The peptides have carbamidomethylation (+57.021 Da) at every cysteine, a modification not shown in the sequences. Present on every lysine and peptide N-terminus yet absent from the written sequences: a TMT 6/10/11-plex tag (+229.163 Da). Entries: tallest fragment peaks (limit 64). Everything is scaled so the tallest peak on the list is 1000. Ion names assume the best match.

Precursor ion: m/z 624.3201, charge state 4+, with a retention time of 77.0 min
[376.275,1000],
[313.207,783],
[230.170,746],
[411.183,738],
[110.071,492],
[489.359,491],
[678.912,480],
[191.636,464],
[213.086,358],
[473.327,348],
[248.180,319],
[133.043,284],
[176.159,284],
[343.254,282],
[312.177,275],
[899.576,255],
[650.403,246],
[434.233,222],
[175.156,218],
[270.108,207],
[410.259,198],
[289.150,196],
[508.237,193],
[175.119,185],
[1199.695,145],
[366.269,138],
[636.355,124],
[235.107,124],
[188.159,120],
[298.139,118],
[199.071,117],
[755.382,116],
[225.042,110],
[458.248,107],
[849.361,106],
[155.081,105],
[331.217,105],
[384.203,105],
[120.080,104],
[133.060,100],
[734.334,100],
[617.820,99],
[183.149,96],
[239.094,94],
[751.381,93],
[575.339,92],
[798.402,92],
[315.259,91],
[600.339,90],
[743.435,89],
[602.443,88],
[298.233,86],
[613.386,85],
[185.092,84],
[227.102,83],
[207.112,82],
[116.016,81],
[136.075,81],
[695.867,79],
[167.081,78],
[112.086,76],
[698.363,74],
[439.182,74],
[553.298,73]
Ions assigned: 376.275: y(1) +K; 489.359: y(2) +L; 602.443: y(3) +I; 899.576: y(6) +PAE; 650.403: y(9)++ +PFR; 678.912: y(10)++ +G; 743.435: y(11)++ +E; 411.183: b(1) +T(ph); 508.237: b(2) +P; 734.334: b(4) +PE; 849.361: b(5) +D; 410.259: b(2)-H3PO4; 636.355: b(4)-H3PO4; 751.381: b(5)-H3PO4; 298.139: internal-PAE; 439.182: internal-PPED; 458.248: internal-GPFR; 698.363: internal-PFRPAE; 112.086: immonium R-NH3; 120.080: immonium F; 133.043: immonium C(cam); 230.170: cleaved tag
Best match: T(ph)PPEDCEGPFRPAEILK (90%)
Theoretical neutral mass: 2493.2381 Da
Backbone bonds with an ion: 11 of 16
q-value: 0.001
Organism: Homo sapiens
Observed mass: 2493.251 Da
Order not fixed by the main ion series: P3-E4, P9-R11, P12-E14

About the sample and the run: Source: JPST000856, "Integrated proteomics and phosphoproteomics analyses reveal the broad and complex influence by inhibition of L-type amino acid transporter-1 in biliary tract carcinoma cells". Species sampled: Homo sapiens. Sample details: strain: KKU-213; material: biliary tract cancer cells; extract: IMAC phosphopeptide enrichment. Protein digestion was performed with trypsin. Measured on Q Exactive.